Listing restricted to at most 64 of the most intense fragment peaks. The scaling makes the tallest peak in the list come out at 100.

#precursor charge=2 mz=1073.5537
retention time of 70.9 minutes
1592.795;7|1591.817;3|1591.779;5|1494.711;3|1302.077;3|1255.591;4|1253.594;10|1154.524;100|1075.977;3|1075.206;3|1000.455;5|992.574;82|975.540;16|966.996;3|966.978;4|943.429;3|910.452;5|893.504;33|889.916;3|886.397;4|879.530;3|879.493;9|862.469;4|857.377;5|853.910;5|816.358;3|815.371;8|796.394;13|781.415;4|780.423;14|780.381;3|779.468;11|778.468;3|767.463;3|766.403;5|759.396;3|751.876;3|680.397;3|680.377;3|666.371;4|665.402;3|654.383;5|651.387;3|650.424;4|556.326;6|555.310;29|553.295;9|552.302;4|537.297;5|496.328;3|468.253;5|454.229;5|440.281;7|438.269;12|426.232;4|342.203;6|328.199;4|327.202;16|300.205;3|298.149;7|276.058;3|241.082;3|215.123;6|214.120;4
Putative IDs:
* NVLLDPQLVPGGGASEMAVAHA [99%]
Modifications: none
Formula: C93H152N26O30S
Theoretical neutral mass: 2145.0888 Da
Intensity explained: 73%
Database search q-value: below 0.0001
Protein: T-complex protein 1 subunit gamma (CCT3, P49368)
Location: 400-421
Taxon: Homo sapiens
Neutral mass: 2145.093 Da
Order not shown by the fragments: N1-V2, P10-G11, S15-M17, A18-V19, A20-A22
Matched peaks: [(1154.52, "y13"), (992.57, "b9"), (893.50, "b8"), (555.31, "b5"), (327.20, "b3"), (975.54, "b9-NH3"), (780.42, "b7"), (796.39, "y17(2+)"), (438.27, "int PQLV"), (1253.59, "y14"), (815.37, "y8"), (440.28, "b4"), (298.15, "y3"), (1592.80, "y17 13C"), (342.20, "int LLD"), (468.25, "y5"), (1591.78, "y17"), (853.91, "y18(2+)"), (454.23, "int LDPQ"), (537.30, "b5-H2O"), (1000.46, "y11"), (910.45, "y19(2+)"), (886.40, "y9"), (214.12, "b2"), (943.43, "y10"), (1494.71, "y16"), (967.00, "y20(2+)")]

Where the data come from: The specimen is from Homo sapiens. Sample details: material: esophagogastric junction tissue. The digesting enzyme was trypsin. Measurements were performed with autoflex as the instrument.